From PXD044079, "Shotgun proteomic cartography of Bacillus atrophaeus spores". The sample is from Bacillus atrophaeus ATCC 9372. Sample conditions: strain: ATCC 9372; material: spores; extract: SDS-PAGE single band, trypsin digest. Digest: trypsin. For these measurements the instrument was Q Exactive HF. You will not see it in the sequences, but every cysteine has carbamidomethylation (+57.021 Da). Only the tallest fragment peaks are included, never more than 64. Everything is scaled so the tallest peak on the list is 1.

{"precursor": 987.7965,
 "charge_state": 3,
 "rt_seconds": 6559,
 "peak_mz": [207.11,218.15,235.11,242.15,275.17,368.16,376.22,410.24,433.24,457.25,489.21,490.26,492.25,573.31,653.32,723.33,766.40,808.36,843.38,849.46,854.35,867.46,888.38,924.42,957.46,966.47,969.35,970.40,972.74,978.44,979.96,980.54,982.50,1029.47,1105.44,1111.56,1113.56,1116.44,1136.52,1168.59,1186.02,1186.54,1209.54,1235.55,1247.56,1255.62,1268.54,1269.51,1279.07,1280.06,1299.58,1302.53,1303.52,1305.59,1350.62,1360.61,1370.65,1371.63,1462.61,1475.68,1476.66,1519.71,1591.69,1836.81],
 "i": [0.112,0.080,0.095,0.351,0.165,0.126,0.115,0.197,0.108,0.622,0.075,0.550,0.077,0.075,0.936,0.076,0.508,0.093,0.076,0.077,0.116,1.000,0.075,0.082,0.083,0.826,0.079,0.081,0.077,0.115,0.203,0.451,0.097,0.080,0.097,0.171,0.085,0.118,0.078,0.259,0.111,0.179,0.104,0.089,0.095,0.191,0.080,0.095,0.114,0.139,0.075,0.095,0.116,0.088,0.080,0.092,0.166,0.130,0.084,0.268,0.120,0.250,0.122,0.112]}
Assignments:
ion	m/z
y2 +AK	218.15
y3 +G	275.17
y4 +T	376.22
y5 +G	433.24
y6 +G	490.26
y7 +Y	653.32
y8 +I	766.40
y9 +T	867.46
y10 +L	980.54
y11 +M	1111.56
y12 +G	1168.59
y13 +S	1255.62
y14 +D	1370.65
y18	1836.81
y22²⁺	1186.02
y23²⁺ +V	1235.55
y24²⁺ +S	1279.07
y25²⁺ +Y	1360.61
b3 +GLA	242.15
b5 +YS	492.25
b12	1299.58
b14 +YE	1591.69
y9-H2O	849.46
y19-H2O²⁺	978.44
b6-H2O	573.31
b16-H2O²⁺	888.38
internal-AY-CO	207.11
internal-AY	235.11
Call: GLAYSVFSYHSSYEDSGMLTIYGGTGAK [99%]
Mods: none; Chemical formula: C133H193N31O44S; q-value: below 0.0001; Source protein: MlpA (BATR1942_06160, A0ABM5LWN6); Organism: Bacillus atrophaeus